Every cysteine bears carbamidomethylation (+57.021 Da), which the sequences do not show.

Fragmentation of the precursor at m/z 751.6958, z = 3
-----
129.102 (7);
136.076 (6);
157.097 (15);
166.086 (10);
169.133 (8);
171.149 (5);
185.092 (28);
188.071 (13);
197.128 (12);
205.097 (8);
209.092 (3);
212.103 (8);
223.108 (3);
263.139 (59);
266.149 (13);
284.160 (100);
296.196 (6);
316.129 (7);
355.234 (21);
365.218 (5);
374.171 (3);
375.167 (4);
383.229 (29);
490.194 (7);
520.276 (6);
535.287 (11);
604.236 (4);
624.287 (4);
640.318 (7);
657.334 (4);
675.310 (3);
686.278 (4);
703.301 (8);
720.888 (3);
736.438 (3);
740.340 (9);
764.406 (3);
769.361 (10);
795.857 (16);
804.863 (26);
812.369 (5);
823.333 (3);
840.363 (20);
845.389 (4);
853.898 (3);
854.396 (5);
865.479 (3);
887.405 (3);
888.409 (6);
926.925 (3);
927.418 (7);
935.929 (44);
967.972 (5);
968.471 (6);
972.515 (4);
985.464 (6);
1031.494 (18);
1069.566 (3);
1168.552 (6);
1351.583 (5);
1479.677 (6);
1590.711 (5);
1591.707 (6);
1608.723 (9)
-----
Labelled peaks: 166.086 (y1+) | 263.139 (y2+) | 520.276 (y4+) | 657.334 (y5+) | 1031.494 (y8+) | 1168.552 (y9+) | 887.405 (y14++) | 935.929 (y15++) | 985.464 (y16++) | 185.092 (b2+) | 284.160 (b3+) | 383.229 (b4+) | 374.171 (y3-H2O+) | 1479.677 (y12-NH3+) | 740.340 (y12-NH3++) | 926.925 (y15-H2O++) | 927.418 (y15-NH3++) | 266.149 (b3-H2O+) | 365.218 (b4-H2O+) | 854.396 (b8-H2O+) | 157.097 (a2+) | 355.234 (a4+) | 169.133 (internal PV-CO) | 197.128 (internal PV) | 212.103 (internal PN) | 296.196 (internal PVV) | 375.167 (internal PNY) | 490.194 (internal PNYD) | 604.236 (internal PNYDN) | 640.318 (internal PNYHK) | 703.301 (internal PNYDNV) | 769.361 (internal PNYHKE) | 136.076 (immonium Y)
Suggested sequence: SPVVPNYDNVHPNYHKEPF, probability 0.99
Monoisotopic mass: 2252.0651 Da
Precursor mass error: +0.2 ppm
Share of listed intensity explained: 70%
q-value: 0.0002
Source protein: Eukaryotic translation initiation factor 3 subunit L (EIF3L, Q9Y262)
Measured neutral mass: 2252.066 Da

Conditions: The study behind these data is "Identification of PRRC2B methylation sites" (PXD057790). organism=Homo sapiens. Sample conditions: strain: HEK 293T; extract: chymotrypsin digest. The peptides come from proteins digested with chymotrypsin. The peptide ions were fragmented by HCD; the mass spectrometer was Q Exactive.